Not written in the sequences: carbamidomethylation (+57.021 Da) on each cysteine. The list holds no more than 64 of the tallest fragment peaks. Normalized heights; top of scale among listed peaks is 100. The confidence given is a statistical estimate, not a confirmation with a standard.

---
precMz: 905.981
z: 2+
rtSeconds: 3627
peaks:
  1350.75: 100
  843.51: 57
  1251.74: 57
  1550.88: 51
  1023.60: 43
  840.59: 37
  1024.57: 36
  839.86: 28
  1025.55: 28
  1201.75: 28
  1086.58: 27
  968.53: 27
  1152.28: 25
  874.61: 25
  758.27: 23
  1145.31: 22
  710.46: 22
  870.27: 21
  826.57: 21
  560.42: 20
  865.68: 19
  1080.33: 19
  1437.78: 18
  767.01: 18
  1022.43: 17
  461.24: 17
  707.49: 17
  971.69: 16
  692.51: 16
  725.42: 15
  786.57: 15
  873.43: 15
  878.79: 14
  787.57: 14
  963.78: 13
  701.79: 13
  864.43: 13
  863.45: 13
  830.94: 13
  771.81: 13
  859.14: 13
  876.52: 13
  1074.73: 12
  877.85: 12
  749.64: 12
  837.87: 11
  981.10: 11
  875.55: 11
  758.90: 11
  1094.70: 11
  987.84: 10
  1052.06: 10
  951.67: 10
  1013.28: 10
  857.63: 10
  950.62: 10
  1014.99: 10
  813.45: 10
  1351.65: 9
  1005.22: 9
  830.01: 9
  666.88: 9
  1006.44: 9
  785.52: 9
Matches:
1. YIFTSLDKPSVVSLQN, 0.99
Modifications: none | Formula: C83H131N19O26 | Calculated monoisotopic mass: 1809.9513 Da | Matched intensity: 35% | Cleavages seen: 7 of 15 | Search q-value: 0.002 | Precursor neutral mass: 1809.947 Da | Specificity: one end was not made by the enzyme | Order taken from the database: Y1-L6, P9-V11, Q15-N16
What each peak is: b12 (1350.75), y8 (843.51), b11 (1251.74), b14 (1550.88), y10 (1086.58), b8 (968.53), y5 (560.42), b13 (1437.78), y4 (461.24), b6-H2O (707.49), y9 (971.69), b6 (725.42), b8-H2O (950.62), b12 iso1 (1351.65)

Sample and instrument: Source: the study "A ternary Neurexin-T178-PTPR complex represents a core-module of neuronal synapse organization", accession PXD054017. Species in the dataset: Mus musculus and Rattus norvegicus. Recorded for this sample: material: brain membrane fraction; genotype: NRX3 knockout; treatment: affinity purification with anti-NRX3; method: Orbitrap Elite, CID top10. Protease: trypsin. The fragmentation method was CID. Fragment m/z values are accurate only to about 0.5.